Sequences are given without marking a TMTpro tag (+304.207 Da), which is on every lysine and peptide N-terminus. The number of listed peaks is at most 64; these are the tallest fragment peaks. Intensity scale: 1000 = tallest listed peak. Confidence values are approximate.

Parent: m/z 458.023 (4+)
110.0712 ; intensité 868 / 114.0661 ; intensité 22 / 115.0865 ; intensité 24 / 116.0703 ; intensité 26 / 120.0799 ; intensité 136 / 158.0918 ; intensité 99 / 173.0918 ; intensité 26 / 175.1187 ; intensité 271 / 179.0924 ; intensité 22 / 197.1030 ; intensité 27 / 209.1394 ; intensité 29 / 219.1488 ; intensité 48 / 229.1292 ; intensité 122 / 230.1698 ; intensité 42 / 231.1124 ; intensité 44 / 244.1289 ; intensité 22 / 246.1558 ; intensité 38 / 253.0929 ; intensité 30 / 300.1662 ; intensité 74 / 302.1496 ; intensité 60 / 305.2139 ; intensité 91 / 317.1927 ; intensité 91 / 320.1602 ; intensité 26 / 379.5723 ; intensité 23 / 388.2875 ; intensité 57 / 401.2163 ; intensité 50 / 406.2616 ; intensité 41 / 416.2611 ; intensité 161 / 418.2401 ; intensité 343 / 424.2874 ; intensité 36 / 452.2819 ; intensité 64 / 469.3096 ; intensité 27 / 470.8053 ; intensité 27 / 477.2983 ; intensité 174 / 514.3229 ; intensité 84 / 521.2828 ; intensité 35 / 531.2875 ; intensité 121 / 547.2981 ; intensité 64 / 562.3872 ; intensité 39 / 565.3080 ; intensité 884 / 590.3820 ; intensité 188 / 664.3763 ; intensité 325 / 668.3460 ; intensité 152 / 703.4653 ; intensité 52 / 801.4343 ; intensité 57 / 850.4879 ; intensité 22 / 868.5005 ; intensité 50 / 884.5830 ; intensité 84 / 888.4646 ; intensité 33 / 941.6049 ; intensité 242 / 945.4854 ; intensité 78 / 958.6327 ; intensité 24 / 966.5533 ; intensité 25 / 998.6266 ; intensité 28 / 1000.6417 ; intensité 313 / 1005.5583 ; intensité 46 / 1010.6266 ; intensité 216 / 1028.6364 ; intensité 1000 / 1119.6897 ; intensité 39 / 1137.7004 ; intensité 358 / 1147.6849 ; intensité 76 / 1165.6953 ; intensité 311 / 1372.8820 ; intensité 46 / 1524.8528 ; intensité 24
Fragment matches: y1 175.12, y2 246.16, y3 317.19, y4 418.24, y5 565.31, y6 664.38, y7 801.43, y8 888.46, y9 945.49, b1 452.28, b2 884.58, b3 941.60, b4 1028.64, b5 1165.70, y1-NH3 158.09, y2-NH3 229.13, y3-NH3 300.17, y5-H2O 547.30, b4-H2O 1010.63, b5-H2O 1147.68, a1 424.29, a4 1000.64, a5 1137.70, int TA 173.09, int TAA 244.13, int FTA-H2O 302.15, int FTA 320.16, immonium H 110.07, immonium F 120.08, cleaved tag 305.21
Peptide matches:
* FKGSHVFTAAR (confidence 99%)
PTMs: only the fixed ones
Monoisotopic mass: 1828.0605 Da
Share of listed intensity explained: 78%
Bond coverage: 10 of 10
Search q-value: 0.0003
Protein match: Lupus La protein homolog (Ssb, P32067)
Location: 339-349
Protein's organism: Mus musculus
Neutral mass: 1828.063 Da

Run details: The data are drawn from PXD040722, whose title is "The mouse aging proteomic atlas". This one is from Mus musculus. Sample details: strain: C57BL/6J; genotype: wild type; mixed in run: ages 6, 15, 24 and 30 months. Digested with trypsin. Analysis was carried out on Orbitrap Fusion Lumos.